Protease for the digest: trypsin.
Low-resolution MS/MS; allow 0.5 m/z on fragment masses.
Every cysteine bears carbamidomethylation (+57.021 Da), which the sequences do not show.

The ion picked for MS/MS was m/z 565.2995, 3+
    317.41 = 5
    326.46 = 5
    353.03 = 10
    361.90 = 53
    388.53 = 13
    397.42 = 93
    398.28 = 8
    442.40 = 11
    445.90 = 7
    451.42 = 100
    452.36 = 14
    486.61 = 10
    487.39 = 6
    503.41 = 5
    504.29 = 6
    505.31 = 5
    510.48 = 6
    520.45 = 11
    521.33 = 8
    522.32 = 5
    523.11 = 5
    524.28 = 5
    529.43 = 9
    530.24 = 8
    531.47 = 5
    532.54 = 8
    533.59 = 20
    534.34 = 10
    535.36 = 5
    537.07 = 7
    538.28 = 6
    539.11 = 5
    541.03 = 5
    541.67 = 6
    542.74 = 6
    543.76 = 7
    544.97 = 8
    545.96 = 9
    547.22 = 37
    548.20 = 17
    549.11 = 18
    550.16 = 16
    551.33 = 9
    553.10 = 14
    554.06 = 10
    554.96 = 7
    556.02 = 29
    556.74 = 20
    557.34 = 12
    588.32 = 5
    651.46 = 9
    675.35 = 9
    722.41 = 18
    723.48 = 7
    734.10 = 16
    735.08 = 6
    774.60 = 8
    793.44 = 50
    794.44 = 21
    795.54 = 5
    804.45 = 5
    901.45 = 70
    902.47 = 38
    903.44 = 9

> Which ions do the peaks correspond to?
675.35: y6; 804.45: y7 +E; 901.45: y8 +P; 451.42: y8^2; 734.10: y14^2; 651.46: b6; 722.41: b7 +A; 361.90: b7^2; 793.44: b8 +A; 397.42: b8^2; 445.90: b9^2 +P; 510.48: b10^2 +E; 774.60: b15^2; 442.40: y8-H2O^2; 723.48: b7 iso1; 794.44: b8 iso1; 902.47: y8 iso1

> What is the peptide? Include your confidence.
ARPPTQAAPESSKPEK [near certain]